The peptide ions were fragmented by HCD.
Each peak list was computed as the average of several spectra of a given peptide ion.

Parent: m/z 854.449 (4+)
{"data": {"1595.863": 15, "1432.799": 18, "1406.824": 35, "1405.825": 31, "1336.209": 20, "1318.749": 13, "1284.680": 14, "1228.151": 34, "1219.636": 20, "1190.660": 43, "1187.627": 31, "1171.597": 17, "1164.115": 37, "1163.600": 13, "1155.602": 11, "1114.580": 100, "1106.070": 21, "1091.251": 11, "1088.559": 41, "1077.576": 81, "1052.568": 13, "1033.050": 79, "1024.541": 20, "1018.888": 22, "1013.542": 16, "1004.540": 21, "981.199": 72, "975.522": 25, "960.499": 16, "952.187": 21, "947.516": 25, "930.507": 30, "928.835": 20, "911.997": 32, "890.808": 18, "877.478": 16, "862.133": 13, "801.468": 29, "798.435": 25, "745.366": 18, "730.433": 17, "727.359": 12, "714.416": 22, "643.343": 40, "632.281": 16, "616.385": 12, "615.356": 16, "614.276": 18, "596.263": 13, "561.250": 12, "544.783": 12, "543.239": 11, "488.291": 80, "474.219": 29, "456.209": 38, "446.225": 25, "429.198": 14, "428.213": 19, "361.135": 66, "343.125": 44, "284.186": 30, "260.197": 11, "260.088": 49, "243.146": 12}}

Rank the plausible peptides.
SGDTLSAISKQVYGNANLYNKIFEANKPMLK (confidence 0.99)

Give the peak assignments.
int NK at 243.146 | b3 at 260.088 | y2 at 260.197 | b4-18 at 343.125 | b4 at 361.135 | a5 at 446.225 | b5-18 at 456.209 | b5 at 474.219 | y4 at 488.291 | b6-18 at 543.239 | b11^2+ at 544.783 | b6 at 561.250 | b7-18 at 614.276 | y5 at 616.385 | b8-18 at 727.359 | y6 at 730.433 | b8 at 745.366 | y13^2+ at 798.435 | y7 at 801.468 | y23^3+ at 890.808 | y15^2+ at 911.997 | y8 at 930.507 | y16^2+ at 947.516 | y25^3+ at 952.187 | b10 at 960.499 | y26^3+ at 981.199 | y17^2+ at 1004.540 | y27^3+ at 1018.888 | y18-17^2+ at 1024.541 | y18^2+ at 1033.050 | y9 at 1077.576 | b11 at 1088.559 | y19-17^2+ at 1106.070 | y19^2+ at 1114.580 | y20-17^2+ at 1155.602 | y20^2+ at 1164.115 | b12 at 1187.627 | y10 at 1190.660 | y21-17^2+ at 1219.636 | y21^2+ at 1228.151 | y11 at 1318.749 | y12 at 1432.799 | y13 at 1595.863

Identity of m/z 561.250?
It is b6 at m/z 561.250: the first 6 residues (SGDTLS), charge 1+.

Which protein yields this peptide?
Potassium binding protein Kbp (kbp, P0ADE6), residues 103 to 133.

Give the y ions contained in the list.
y2, y4, y5, y6, y7, y8, y9, y10, y11, y12, y13, y15, y16, y17, y18, y19, y20, y21, y23, y25, y26 and y27.

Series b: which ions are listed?
b3, b4, b5, b6, b8, b10, b11 and b12.